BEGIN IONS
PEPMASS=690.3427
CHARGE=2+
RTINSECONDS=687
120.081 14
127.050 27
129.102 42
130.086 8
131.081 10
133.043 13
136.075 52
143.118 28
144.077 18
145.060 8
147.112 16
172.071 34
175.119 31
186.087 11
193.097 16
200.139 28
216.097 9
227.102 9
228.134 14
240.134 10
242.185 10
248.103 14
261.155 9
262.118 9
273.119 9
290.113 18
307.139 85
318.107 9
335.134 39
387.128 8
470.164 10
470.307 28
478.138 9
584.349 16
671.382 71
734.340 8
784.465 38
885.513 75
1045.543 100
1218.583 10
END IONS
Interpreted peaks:
175.12  y1 +R
470.31  y4 +PVV
584.35  y5 +N
671.38  y6 +S
784.47  y7 +I
885.51  y8 +T
1045.54  y9 +C[+57.0215]
172.07  b1 +[+57.0215]-N
335.13  b2 +Y
318.11  b2-NH3
478.14  b3-NH3
144.08  a1
307.14  a2
133.04  immonium C(cam)
136.08  immonium Y
Assignment: [+57.0215]-NYC[+57.0215]TISNPVVR
How sure: moderate

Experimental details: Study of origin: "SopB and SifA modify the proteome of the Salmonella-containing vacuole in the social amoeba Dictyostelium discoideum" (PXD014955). Species in the dataset: Dictyostelium discoideum and Salmonella enterica subsp. enterica serovar Typhimurium str. 14028S. Sample details: fraction: gel slice 6. Cleavage enzyme: trypsin. MS2 spectra: HCD, acquired on Q Exactive.